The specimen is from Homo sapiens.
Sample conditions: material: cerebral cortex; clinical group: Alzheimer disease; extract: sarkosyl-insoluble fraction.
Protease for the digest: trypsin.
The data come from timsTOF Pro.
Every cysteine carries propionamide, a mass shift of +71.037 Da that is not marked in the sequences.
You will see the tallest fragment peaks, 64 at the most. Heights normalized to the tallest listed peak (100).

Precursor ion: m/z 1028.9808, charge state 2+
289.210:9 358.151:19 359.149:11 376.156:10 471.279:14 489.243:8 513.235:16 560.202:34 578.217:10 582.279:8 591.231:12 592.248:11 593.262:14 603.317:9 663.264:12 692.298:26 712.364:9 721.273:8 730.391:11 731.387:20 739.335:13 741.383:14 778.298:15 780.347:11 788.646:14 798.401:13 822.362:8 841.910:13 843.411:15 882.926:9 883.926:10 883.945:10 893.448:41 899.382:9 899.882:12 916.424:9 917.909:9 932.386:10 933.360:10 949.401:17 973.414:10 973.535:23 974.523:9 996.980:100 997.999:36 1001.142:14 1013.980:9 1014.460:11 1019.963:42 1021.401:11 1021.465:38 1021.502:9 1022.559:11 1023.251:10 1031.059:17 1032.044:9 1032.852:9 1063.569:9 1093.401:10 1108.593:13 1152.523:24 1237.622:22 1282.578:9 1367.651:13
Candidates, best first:
#1 EVM[Oxidation]SDLEESKYQNAELR	90%
Molecular formula: C85H137N23O34S | Monoisotopic mass: 2055.9419 Da | Error: +2.5 ppm | Matched intensity: 34% | Protein: AMP deaminase 2 (AMPD2, Q01433) | Position in protein: 470-486 | Species: Homo sapiens | Observed mass: 2055.947 Da | Stretches of unproven order: E1-M3, S4-D5, L6-E7, S9-K10, Q12-R17
Marked peaks:
ion	m/z
y(6)	730.391
y(7)	893.448
y(9)	1108.593
y(10)	1237.622
b(3)	376.156
b(5)	578.217
b(8)	949.401
y(12)-18^2	731.387
b(3)-18	358.151
b(5)-18	560.202
parent-64^2	996.980
parent-18^2	1019.963